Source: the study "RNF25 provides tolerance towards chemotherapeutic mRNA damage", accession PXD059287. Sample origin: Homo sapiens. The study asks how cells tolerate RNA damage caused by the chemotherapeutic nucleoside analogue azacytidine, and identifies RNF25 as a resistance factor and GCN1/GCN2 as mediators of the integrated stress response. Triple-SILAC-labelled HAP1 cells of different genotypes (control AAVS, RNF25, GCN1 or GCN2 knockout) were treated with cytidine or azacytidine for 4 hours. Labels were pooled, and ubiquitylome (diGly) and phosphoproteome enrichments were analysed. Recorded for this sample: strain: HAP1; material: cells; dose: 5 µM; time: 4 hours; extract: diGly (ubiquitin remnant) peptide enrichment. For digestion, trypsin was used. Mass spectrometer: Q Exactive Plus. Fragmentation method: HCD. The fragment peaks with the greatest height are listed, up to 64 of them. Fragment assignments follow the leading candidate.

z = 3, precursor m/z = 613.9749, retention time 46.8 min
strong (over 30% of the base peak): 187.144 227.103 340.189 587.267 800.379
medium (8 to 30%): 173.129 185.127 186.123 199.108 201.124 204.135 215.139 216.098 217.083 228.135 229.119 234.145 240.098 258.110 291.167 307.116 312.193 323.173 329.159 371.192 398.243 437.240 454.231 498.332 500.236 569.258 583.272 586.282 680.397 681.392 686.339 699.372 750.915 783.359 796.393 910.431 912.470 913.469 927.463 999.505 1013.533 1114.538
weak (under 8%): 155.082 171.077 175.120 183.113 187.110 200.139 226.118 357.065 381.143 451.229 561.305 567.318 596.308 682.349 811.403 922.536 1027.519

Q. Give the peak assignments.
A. 185.127 y(1), 371.192 y(3), 500.236 y(4), 587.267 y(5), 686.339 y(6), 800.379 y(7), 913.469 y(8), 1027.519 y(9), 215.139 b(2), 586.282 b(5), 699.372 b(6), 927.463 b(8), 783.359 y(7)-NH3, 454.231 b(4)-H2O, 569.258 b(5)-NH3, 682.349 b(6)-NH3, 796.393 b(7)-NH3, 910.431 b(8)-NH3, 187.144 a(2), 187.110 int(VS), 200.139 int(NI-CO), 217.083 int(SE), 228.135 int(NI), 240.098 int(EQ-H2O), 258.110 int(EQ)

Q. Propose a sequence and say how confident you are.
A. TIEQNINNLNVSEADR[Label:13C(6)15N(4)]
Conf.: 99%

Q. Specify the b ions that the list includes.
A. b2, b5, b6 and b8.

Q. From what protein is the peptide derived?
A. Condensin complex subunit 2 (NCAPH, Q15003), residues 222 to 237.